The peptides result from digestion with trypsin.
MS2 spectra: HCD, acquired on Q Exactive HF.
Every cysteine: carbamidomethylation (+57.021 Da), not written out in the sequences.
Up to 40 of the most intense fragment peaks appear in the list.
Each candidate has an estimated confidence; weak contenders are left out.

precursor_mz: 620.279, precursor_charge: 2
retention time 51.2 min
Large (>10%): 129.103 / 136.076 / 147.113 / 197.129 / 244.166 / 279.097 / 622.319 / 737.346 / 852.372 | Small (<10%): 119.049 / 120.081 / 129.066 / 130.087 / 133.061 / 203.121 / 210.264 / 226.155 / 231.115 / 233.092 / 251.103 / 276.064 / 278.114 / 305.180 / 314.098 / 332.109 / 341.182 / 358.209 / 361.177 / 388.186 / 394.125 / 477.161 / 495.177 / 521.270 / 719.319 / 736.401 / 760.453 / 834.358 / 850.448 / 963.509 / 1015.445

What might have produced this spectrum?
(pyro)-QIYDDTYNPK, very strong

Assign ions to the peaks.
136.076 immonium Y; 244.166 y2; 852.372 y7; 737.346 y6; 622.319 y5; 197.129 a2; 147.113 y1; 129.103 y1-H2O; 279.097 internal YD; 358.209 y3; 130.087 y1-NH3; 521.270 y4; 251.103 internal YD-CO; 834.358 y7-H2O; 226.155 y2-H2O; 341.182 y3-NH3; 394.125 internal YDD; 332.109 internal DDT; 1015.445 y8; 278.114 internal YN; 314.098 internal DDT-H2O; 388.186 b3